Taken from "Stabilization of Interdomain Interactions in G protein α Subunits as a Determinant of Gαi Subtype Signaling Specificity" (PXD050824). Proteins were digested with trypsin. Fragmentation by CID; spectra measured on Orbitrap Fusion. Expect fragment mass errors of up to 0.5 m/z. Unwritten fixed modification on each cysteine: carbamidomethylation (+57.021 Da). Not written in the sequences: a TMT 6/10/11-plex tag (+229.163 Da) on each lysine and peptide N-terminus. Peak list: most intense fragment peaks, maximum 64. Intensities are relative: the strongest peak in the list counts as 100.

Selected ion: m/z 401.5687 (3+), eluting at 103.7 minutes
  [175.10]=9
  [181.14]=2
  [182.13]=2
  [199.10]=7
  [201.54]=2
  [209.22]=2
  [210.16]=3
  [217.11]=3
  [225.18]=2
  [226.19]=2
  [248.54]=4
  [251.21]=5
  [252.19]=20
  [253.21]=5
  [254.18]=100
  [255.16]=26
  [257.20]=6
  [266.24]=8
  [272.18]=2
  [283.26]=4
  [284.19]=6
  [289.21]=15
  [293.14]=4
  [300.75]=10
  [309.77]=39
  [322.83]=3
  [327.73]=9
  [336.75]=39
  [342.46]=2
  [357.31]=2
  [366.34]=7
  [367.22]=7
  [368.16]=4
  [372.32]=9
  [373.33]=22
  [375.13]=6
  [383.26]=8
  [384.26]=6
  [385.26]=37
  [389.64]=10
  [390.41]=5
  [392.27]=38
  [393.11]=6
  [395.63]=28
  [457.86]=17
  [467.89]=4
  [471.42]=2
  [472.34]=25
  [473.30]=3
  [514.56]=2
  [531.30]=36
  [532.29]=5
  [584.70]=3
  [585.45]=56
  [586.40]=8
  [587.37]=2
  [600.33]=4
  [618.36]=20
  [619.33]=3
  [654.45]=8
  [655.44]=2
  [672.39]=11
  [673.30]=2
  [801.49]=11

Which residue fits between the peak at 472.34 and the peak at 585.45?
The step is 113.11; leucine or isoleucine (L/I) has residue mass 113.08 and matches it.

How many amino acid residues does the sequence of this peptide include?
It has 8 residues.

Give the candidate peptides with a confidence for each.
IEISELNR
Est. probability: 0.99
Runners-up: -

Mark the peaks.
m/z 175.10: y(1)
m/z 266.24: y(4) 2+
m/z 272.18: y(2)-NH3
m/z 289.21: y(2)
m/z 300.75: y(5)-H2O 2+
m/z 309.77: y(5) 2+
m/z 327.73: b(4)-H2O 2+
m/z 336.75: b(4) 2+
m/z 366.34: y(6) 2+
m/z 385.26: y(3)-NH3
m/z 392.27: b(5)-H2O 2+
m/z 395.63: precursor-H2O 3+
m/z 457.86: b(6) 2+
m/z 472.34: b(2)
m/z 473.30: b(2) isotope
m/z 531.30: y(4)
m/z 532.29: y(4) isotope
m/z 585.45: b(3)
m/z 586.40: b(3) isotope
m/z 600.33: y(5)-H2O
m/z 618.36: y(5)
m/z 619.33: y(5) isotope
m/z 654.45: b(4)-H2O
m/z 655.44: b(4)-H2O isotope
m/z 672.39: b(4)
m/z 673.30: b(4) isotope
m/z 801.49: b(5)

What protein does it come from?
Keratin, type II cytoskeletal 2 epidermal (KRT2, P35908), residues 394 to 401; number of other genes with the same peptide: 1.

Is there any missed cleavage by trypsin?
None.

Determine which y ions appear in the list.
y1, y2, y4, y5 and y6.